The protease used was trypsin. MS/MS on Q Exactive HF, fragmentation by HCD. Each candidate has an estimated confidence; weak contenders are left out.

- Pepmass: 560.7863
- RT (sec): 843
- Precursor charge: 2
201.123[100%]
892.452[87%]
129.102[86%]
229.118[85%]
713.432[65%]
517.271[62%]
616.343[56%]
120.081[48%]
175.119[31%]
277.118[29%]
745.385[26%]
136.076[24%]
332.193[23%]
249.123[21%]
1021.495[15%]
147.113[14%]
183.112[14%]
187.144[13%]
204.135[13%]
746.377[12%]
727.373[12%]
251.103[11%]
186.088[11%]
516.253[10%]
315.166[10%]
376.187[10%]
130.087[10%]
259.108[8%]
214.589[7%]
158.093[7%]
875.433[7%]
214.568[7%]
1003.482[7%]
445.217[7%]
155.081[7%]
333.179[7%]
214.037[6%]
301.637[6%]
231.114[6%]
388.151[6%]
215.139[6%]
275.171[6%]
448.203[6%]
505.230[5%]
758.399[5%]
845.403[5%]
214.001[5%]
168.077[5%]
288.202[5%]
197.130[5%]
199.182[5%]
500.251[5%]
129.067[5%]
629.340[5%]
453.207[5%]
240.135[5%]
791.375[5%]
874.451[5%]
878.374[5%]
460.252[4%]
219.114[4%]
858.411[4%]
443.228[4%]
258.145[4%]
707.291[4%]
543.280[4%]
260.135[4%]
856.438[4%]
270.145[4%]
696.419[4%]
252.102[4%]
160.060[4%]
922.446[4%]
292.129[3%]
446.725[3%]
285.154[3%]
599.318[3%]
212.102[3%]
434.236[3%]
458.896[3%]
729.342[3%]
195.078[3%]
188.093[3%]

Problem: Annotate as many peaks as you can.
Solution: 147.113 y1 | 275.171 y2 | 332.193 y3 | 460.252 y4 | 517.271 y5 | 616.343 y6 | 745.385 y7 | 892.452 y8 | 446.725 y8++ | 1021.495 y9 | 229.118 b2 | 376.187 b3 | 505.230 b4 | 129.102 y1-H2O | 130.087 y1-NH3 | 258.145 y2-NH3 | 315.166 y3-NH3 | 443.228 y4-NH3 | 500.251 y5-NH3 | 599.318 y6-NH3 | 727.373 y7-H2O | 875.433 y8-NH3 | 1003.482 y9-H2O | 201.123 a2 | 158.093 internal GQ-CO | 186.088 internal GQ | 249.123 internal EF-CO | 259.108 internal EF-H2O | 277.118 internal EF | 285.154 internal VGQ | 120.081 imm F

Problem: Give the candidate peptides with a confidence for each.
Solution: VEFEVGQGQK 0.99

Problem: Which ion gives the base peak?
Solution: m/z 201.123 is identified as a2, representing the first 2 residues (VE), charge 1+, minus CO.